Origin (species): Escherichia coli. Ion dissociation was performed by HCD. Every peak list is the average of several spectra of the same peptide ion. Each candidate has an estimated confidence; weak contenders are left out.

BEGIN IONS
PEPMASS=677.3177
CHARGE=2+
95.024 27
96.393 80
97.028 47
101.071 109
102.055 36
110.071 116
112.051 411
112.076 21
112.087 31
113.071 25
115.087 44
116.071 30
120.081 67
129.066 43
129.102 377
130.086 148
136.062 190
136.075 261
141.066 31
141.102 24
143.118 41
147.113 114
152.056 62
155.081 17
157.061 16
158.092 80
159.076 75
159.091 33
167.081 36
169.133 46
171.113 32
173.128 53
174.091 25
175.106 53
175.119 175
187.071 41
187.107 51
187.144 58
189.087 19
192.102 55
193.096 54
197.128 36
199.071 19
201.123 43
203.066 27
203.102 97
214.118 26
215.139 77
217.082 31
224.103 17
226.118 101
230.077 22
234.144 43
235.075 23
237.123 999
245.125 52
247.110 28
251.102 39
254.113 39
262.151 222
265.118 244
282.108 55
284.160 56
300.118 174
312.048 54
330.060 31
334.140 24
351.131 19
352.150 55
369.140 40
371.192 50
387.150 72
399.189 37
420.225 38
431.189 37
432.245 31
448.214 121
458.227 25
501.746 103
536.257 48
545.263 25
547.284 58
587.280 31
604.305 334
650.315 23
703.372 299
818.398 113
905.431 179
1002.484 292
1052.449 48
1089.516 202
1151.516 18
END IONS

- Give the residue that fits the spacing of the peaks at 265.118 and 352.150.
  Gap of 87.032 observed, consistent with residue mass 87.032 for serine (S).

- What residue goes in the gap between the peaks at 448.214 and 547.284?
  The residue mass of valine (V) is 99.068, which matches the gap of 99.070.

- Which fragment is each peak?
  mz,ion
175.12,y1
262.15,y2
448.21,y4
547.28,y5
604.31,y6
703.37,y7
818.40,y8
905.43,y9
1002.48,y10
501.75,y10++
1089.52,y11
545.26,y11++
265.12,b2
352.15,b3
158.09,y1-NH3
245.13,y2-NH3
587.28,y6-NH3
536.26,y11-H2O++
247.11,b2-H2O
334.14,b3-H2O
431.19,b4-H2O
237.12,a2
159.08,internal-GE-CO
187.07,internal-GE
189.09,internal-ES-CO
199.07,internal-ES-H2O
203.07,internal-SD
214.12,internal-GVG
217.08,internal-ES
251.10,internal-YS
282.11,internal-PSD-H2O
300.12,internal-PSD
371.19,internal-DVGV
387.15,internal-SPSD
399.19,internal-PSDV
102.06,immonium E
112.09,immonium R-NH3
136.08,immonium Y

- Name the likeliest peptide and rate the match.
  TYSPSDVGVGESR (99%)

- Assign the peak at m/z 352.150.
  For m/z 352.150, the assignment is b3: the first 3 residues (TYS), charge 1+.

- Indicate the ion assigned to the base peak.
  m/z 237.123 is identified as a2, representing the first 2 residues (TY), charge 1+, minus CO.